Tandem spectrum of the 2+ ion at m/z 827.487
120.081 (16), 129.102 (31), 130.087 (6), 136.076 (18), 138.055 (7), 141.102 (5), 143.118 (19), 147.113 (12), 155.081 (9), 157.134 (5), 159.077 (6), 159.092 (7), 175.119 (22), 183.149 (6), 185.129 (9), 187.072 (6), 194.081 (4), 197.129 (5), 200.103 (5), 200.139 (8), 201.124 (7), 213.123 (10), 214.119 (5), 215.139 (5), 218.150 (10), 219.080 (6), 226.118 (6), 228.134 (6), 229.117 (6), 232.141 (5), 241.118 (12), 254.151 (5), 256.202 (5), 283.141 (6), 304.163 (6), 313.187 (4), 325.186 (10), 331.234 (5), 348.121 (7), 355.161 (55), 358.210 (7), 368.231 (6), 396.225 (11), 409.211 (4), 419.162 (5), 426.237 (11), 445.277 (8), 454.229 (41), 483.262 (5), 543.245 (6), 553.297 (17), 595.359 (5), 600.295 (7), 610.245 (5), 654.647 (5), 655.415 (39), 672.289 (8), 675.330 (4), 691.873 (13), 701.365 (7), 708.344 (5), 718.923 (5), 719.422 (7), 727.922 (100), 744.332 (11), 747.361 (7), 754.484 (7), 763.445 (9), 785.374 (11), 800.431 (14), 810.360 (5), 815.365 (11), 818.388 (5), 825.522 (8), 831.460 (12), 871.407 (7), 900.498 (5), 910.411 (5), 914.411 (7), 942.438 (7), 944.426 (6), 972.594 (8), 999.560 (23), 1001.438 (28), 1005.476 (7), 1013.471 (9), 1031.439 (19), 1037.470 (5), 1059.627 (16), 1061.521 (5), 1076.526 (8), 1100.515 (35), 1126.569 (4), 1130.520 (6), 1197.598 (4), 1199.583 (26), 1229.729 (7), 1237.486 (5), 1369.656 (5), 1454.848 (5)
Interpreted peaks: imm F (120.081), y1-H2O (129.102), y1-NH3 (130.087), y1 (147.113), b2 (200.139), y2-NH3 (201.124), y2 (218.150), int(APG) (226.118), int(PGAG) (283.141), int(PIN) (325.186), y3 (331.234), int(PGAGL) (396.225), y4 (445.277), b7 (595.359), y6 (655.415), b15++ (718.923), y15-NH3++ (719.422), y15++ (727.922), y7 (754.484), y16++ (763.445), y8 (825.522), b10 (900.498), y9 (972.594), b11 (999.560), y10 (1059.627), y12 (1229.729), y15 (1454.848)
Call: KAPGAGLSFAVPINLAK, probability 0.99
Mods: none; Elemental formula: C77H128N20O20; Monoisotopic mass: 1652.9614 Da; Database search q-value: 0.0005

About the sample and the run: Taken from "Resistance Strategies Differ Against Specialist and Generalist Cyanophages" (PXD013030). The sample: organism: Synechococcus; treatment: cyanophage infection. Enzyme used for proteolysis: trypsin. These are HCD spectra acquired on Q Exactive.